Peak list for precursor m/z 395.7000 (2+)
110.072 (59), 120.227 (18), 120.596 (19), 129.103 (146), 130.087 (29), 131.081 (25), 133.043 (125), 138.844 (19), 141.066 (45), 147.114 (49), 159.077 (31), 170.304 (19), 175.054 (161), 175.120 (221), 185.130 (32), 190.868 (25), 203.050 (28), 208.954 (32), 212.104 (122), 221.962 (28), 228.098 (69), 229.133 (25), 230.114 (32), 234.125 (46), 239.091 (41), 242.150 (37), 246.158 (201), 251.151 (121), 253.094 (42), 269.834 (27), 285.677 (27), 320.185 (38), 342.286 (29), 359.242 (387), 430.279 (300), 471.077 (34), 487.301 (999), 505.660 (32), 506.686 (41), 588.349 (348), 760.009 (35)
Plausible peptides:
- (+42.01)-C(+57.02)TGALAR, high, 99%
Matched intensity: 75% | Backbone bonds with an ion: 6 of 6 | Source protein: Probable bifunctional dTTP/UTP pyrophosphatase/methyltransferase protein (ASMTL, O95671) | Position in protein: 461-467 | Protein's organism: Homo sapiens
Interpreted peaks:
110.072 59 n/a
120.227 18 n/a
120.596 19 n/a
129.103 146 n/a
130.087 29 n/a
131.081 25 int TG-CO
133.043 125 imm(C(cam))
138.844 19 n/a
141.066 45 int TG-H2O
147.114 49 n/a
159.077 31 int TG
170.304 19 n/a
175.054 161 a(1)
175.120 221 y(1)
185.130 32 int AL
190.868 25 n/a
203.050 28 b(1)
208.954 32 n/a
212.104 122 int TGA-H2O
221.962 28 n/a
228.098 69 n/a
229.133 25 y(2)-NH3
230.114 32 int TGA
234.125 46 n/a
239.091 41 n/a
242.150 37 int GAL
246.158 201 y(2)
251.151 121 n/a
253.094 42 n/a
269.834 27 n/a
285.677 27 n/a
320.185 38 n/a
342.286 29 n/a
359.242 387 y(3)
430.279 300 y(4)
471.077 34 n/a
487.301 999 y(5)
505.660 32 n/a
506.686 41 n/a
588.349 348 y(6)
760.009 35 n/a

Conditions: The origin of the sample is Homo sapiens. Fragmented by HCD.